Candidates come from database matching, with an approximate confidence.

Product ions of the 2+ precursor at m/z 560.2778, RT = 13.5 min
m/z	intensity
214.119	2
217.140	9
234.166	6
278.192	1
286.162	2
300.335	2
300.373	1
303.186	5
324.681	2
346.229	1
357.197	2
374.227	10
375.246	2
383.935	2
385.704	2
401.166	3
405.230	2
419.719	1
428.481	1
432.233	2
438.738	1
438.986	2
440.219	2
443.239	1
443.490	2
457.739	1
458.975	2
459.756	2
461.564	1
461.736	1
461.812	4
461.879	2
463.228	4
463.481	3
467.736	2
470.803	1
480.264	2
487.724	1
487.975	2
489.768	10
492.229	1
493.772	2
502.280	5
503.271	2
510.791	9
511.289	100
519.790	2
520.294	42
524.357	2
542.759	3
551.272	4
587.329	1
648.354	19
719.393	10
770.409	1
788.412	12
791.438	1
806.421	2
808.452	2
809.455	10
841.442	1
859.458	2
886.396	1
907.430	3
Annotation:
b2-NH3 217.14
b2 234.17
b3-H3PO4 303.19
y8++ 324.68
b9-H3PO4++ 357.20
b4-H3PO4 374.23
b10-H3PO4++ 385.70
b3 401.17
y6 480.26
precursor-H3PO4++ 511.29
precursor-H2O++ 551.27
y8 648.35
y9 719.39
b10-H3PO4 770.41
y10-H3PO4 788.41
b11-H3PO4 841.44
y10 886.40
Hits:
* AR[+6.0201]S[+79.9663]APAGGGGAR[+6.0201] (0.99)
Error: +2.3 ppm | Backbone bonds with an ion: 4 of 11 | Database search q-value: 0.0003 | From protein: Protein phosphatase 1 regulatory subunit 3E (PPP1R3E, Q9H7J1) | Taxon: Homo sapiens | Measured neutral mass: 1118.541 Da | Order taken from the database: A1-R2, P5-A6, G7-R12

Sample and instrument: The sample is from Homo sapiens. Conditions of this sample: strain: Jurkat (CD22BBz CAR clone) co-incubated with NALM6; material: cells; time: 15 min co-incubation; extract: phosphopeptides (TiO2 and Fe-NTA enrichment); fraction: high pH fraction 11. Proteolytic enzyme: trypsin. How were the spectra acquired? On Q Exactive HF-X, using HCD.